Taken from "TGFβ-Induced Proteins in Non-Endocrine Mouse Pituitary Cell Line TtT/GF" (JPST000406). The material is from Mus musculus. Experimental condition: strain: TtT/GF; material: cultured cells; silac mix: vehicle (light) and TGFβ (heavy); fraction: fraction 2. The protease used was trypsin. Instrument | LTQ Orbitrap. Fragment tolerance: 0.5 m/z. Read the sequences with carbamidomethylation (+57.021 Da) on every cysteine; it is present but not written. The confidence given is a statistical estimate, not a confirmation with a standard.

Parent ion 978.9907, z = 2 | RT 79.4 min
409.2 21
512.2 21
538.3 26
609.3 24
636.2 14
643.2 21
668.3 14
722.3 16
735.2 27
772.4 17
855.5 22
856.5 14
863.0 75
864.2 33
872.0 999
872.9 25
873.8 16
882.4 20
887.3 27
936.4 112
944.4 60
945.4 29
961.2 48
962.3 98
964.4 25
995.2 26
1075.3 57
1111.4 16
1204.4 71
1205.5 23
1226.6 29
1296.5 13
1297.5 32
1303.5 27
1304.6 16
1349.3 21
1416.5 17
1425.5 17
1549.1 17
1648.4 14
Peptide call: TIPGTALVEMGDEYAVER[Label:13C(6)]
Est. probability: 99%
Close rivals: none in contention
Mods: a heavy SILAC label on R18
Molecular formula: C78[13C]6H135N21O30S
Cleavages seen: 9 of 17
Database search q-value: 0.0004
Measured neutral mass: 1955.967 Da
Fragment annotation: 409.2 y3, 538.3 y9++, 636.2 b7-H2O, 643.2 y5, 772.4 y6, 872.0 y16++, 882.4 b9, 887.3 y7, 944.4 y8, 945.4 y8 M+1, 1075.3 y9, 1204.4 y10, 1205.5 y10 M+1, 1296.5 b13-H2O, 1297.5 b13-NH3, 1303.5 y11, 1304.6 y11 M+1